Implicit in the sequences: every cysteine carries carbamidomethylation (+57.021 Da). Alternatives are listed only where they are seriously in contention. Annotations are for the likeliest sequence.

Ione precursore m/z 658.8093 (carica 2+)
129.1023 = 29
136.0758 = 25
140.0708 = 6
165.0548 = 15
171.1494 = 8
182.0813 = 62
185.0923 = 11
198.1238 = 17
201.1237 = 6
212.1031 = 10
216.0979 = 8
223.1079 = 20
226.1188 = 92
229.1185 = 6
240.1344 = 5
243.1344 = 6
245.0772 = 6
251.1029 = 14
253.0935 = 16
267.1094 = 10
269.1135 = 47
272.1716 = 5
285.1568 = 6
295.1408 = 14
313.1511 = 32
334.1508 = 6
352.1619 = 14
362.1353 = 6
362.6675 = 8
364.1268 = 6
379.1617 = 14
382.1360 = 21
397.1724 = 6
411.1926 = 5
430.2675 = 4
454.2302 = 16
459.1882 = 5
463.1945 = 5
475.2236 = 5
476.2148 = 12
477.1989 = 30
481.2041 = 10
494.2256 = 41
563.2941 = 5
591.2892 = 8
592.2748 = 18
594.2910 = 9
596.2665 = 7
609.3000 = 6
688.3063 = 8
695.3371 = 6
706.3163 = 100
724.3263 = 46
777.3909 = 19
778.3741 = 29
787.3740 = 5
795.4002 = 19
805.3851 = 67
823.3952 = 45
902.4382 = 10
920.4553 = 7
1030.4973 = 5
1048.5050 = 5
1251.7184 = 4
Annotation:
  182.08 y1 +Y
  269.11 y2 +S
  397.17 y3 +Q
  494.23 y4 +P
  609.30 b5
  724.33 b6 +D
  362.67 b6^2
  823.40 b7 +V
  920.46 b8 +P
  1048.51 b9 +Q
  251.10 y2-18
  379.16 y3-18
  476.21 y4-18
  477.20 y4-17
  212.10 b2-18
  454.23 b4-18
  591.29 b5-18
  592.27 b5-17
  706.32 b6-18
  805.39 b7-18
  902.44 b8-18
  1030.50 b9-18
  795.40 a7
  198.12 PQ-28 internal
  216.10 QS internal
  226.12 PQ internal
  243.13 IE internal
  253.09 HD internal
  267.11 EH internal
  295.14 PQS-18 internal
  313.15 PQS internal
  352.16 HDV internal
  364.13 EHD-18 internal
  382.14 EHD internal
  481.20 EHDV internal
  136.08 imm. Y
Ranked matches:
#1 QTIEHDVPQSY [99%]
Modified residues: none; Molecular formula: C57H85N15O21; Error: -0.3 ppm; Explained intensity: 77%; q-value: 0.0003; From protein: Alkyldihydroxyacetonephosphate synthase (ads-1, O45218); Observed mass: 1315.604 Da; Residues whose order the peaks leave open: Q1-H5

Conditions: Sample source (organism): Caenorhabditis elegans. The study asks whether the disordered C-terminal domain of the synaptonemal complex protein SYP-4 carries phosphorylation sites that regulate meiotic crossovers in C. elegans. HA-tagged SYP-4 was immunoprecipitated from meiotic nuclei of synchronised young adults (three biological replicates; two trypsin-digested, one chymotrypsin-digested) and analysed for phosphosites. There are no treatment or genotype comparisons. The proteins had been digested by chymotrypsin.